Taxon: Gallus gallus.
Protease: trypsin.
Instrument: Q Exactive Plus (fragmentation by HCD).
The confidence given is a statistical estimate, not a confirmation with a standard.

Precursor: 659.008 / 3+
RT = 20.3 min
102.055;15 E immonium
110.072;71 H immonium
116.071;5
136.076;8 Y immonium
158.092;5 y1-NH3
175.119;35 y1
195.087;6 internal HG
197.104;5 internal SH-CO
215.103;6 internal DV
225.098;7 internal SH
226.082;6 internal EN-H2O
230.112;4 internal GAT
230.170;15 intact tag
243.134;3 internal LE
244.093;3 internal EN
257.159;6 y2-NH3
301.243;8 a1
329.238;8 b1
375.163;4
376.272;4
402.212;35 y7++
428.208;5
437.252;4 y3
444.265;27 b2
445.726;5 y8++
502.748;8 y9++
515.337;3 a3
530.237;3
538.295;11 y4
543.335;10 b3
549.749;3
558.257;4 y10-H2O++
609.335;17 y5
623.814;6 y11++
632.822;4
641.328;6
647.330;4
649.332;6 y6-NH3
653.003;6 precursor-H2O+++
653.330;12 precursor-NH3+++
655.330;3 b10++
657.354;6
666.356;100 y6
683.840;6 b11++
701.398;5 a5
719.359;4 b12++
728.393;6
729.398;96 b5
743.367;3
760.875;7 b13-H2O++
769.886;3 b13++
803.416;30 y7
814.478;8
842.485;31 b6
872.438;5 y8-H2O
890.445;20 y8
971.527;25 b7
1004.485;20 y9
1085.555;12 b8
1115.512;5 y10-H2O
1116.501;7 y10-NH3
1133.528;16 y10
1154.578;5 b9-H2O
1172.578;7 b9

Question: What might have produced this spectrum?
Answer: (tmt)-VDVDALENSHGATYVR [very high]